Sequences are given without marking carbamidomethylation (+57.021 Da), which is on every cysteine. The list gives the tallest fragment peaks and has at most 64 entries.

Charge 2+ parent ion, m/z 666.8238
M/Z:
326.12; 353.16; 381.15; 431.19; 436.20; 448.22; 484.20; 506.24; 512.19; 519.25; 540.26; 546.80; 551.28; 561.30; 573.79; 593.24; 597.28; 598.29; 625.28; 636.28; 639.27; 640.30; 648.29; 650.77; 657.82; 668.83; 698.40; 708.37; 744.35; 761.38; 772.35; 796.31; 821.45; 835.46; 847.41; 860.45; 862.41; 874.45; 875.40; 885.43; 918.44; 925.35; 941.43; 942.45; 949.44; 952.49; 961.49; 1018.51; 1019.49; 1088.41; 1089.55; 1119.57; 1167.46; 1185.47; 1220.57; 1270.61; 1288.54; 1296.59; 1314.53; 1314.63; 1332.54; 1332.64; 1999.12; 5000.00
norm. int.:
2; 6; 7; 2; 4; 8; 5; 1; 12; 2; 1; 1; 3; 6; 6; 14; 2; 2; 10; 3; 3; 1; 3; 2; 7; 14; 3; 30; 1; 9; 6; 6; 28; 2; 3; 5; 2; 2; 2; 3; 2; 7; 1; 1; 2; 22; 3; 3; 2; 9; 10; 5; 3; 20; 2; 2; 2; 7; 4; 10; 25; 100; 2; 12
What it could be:
#1 GEGHMIFIGTDR - 0.99
Chemical formula: C57H89N17O18S
Monoisotopic mass: 1331.6292 Da
Error: +2.9 ppm
Matched intensity: 56%
Bond coverage: 8 of 11
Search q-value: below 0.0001
Ions assigned:
- 353.16: a4
- 381.15: b4
- 431.19: y4-17
- 448.22: y4
- 484.20: a5
- 512.19: b5
- 561.30: y5
- 573.79: y10^2+
- 597.28: a6
- 625.28: b6
- 657.82: precursor-18^2+
- 708.37: y6
- 744.35: a7
- 772.35: b7
- 821.45: y7
- 885.43: b8
- 942.45: b9
- 952.49: y8
- 1089.55: y9
- 1332.64: precursor
Likely co-fragmented peptide: FPYECMNTDR [z=2] - y5 636.28, y6 796.31, y7 925.35, y8 1088.41, y9 1185.47

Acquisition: The material is from Adineta vaga. Sample conditions: material: whole animal soluble protein extract. The protein sample was treated with trypsin for digestion. Data acquired on timsTOF Pro.